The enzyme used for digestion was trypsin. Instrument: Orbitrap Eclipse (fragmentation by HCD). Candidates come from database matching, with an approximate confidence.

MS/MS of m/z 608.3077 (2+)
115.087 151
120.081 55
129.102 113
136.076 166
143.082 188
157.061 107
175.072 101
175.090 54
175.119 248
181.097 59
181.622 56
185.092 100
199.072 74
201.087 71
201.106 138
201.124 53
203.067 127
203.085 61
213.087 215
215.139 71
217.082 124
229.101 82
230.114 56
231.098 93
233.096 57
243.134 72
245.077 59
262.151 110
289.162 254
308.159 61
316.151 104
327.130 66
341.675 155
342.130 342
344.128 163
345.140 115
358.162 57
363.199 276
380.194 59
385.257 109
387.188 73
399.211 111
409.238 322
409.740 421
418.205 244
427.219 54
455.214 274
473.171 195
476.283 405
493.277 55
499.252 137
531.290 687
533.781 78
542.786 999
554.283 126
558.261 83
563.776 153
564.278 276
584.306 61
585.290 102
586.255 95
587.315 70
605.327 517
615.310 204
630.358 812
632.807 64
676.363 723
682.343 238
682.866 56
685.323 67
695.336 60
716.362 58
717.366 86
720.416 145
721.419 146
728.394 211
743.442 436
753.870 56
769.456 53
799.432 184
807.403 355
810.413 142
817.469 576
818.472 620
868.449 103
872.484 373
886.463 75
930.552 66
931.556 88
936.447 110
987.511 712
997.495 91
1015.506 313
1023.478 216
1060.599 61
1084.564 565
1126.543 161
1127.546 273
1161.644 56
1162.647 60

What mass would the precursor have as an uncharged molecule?
1214.601 Da, i.e. (m/z − 1.00728) × 2.

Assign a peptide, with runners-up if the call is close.
MPDELVLENR (confident)

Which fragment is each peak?
175.119 y1
201.106 a2
229.101 b2
289.162 y2
342.130 internal PDE
344.128 b3
358.162 internal DEL
418.205 y3
455.214 internal PDEL
473.171 b4
531.290 y4
533.781 y9-18^2
542.786 y9^2
554.283 internal PDELV
558.261 a5
586.255 b5
630.358 y5
685.323 b6
743.442 y6
872.484 y7
987.511 y8
1023.478 b9-18
1084.564 y9
Further peaks fit a co-eluting peptide: AASDIAMTELPPTHPIR (3+), giving b2 143.082, b3 230.114, b4 345.140, y3 385.257, y6 720.416, y7 817.469, y8 930.552